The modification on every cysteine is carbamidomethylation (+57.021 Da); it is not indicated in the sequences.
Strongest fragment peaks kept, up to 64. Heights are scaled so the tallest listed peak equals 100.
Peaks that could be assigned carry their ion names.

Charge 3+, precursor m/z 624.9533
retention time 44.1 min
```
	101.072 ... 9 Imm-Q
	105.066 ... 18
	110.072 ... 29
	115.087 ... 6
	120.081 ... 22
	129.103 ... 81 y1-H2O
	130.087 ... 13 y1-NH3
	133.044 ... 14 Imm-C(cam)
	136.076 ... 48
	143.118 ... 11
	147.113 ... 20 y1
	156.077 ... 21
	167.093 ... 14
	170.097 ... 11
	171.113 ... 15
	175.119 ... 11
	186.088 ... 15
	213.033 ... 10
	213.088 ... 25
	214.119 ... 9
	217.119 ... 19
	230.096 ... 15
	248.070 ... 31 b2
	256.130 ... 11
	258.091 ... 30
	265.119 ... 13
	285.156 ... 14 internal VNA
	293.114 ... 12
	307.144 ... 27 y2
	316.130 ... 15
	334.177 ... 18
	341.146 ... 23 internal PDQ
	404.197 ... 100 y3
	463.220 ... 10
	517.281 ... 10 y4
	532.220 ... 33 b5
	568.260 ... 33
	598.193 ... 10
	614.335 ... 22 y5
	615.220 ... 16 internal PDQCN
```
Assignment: SCVNAIPDQCNPLPCK (high, 90%)
PTMs: only the fixed ones | Formula: C76H125N23O26S3 | Precursor error: +2.8 ppm | Intensity explained: 48% | Protein match: Vitamin K-dependent protein S (PROS1, A0A3Q2HAN3) | Residues: 349-364 | Precursor neutral mass: 1871.838 Da

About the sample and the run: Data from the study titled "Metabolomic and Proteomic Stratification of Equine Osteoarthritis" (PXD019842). Species sampled: Equus caballus. Sample details: material: synovial fluid; extract: ProteoMiner depleted. Enzyme: trypsin. MS/MS acquired on Q Exactive.